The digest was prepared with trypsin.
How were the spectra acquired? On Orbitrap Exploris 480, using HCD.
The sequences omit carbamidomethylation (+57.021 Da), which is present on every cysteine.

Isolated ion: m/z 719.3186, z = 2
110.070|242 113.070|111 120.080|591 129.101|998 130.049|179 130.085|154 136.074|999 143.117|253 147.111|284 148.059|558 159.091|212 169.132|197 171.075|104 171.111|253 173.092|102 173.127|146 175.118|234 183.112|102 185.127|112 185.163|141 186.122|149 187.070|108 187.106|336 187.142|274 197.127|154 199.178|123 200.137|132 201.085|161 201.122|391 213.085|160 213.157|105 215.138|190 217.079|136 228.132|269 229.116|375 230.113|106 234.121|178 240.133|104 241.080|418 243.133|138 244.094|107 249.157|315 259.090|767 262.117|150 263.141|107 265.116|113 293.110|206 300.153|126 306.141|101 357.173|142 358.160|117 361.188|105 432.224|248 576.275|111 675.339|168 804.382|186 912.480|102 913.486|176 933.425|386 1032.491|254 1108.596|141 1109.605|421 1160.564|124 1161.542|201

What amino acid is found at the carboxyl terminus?
Glutamate, i.e. E.

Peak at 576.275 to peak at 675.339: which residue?
The peaks are 99.064 apart, matching valine (V) with residue mass 99.068.

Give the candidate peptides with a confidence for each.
{"KDANFVEEVEEE": "firm, 99%"}

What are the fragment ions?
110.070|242[?] 113.070|111[?] 120.080|591[imm. F] 129.101|998[?] 130.049|179[y1-H2O+] 130.085|154[?] 136.074|999[?] 143.117|253[?] 147.111|284[?] 148.059|558[y1+] 159.091|212[?] 169.132|197[?] 171.075|104[?] 171.111|253[?] 173.092|102[?] 173.127|146[?] 175.118|234[?] 183.112|102[?] 185.127|112[?] 185.163|141[?] 186.122|149[?] 187.070|108[?] 187.106|336[?] 187.142|274[?] 197.127|154[?] 199.178|123[?] 200.137|132[?] 201.085|161[?] 201.122|391[?] 213.085|160[?] 213.157|105[?] 215.138|190[?] 217.079|136[?] 228.132|269[?] 229.116|375[?] 230.113|106[?] 234.121|178[?] 240.133|104[?] 241.080|418[?] 243.133|138[?] 244.094|107[?] 249.157|315[?] 259.090|767[y2-H2O+] 262.117|150[?] 263.141|107[?] 265.116|113[?] 293.110|206[?] 300.153|126[?] 306.141|101[?] 357.173|142[?] 358.160|117[internal VEE] 361.188|105[?] 432.224|248[internal ANFV] 576.275|111[b5+] 675.339|168[b6+] 804.382|186[b7+] 912.480|102[?] 913.486|176[?] 933.425|386[b8+] 1032.491|254[b9+] 1108.596|141[?] 1109.605|421[?] 1160.564|124[?] 1161.542|201[b10+]

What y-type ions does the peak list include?
y1.

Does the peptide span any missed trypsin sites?
1, located after K1.

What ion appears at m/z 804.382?
The ion at m/z 804.382 is b7+, corresponding to the first 7 residues (KDANFVE), charge 1+.

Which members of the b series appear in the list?
b5, b6, b7, b8, b9 and b10.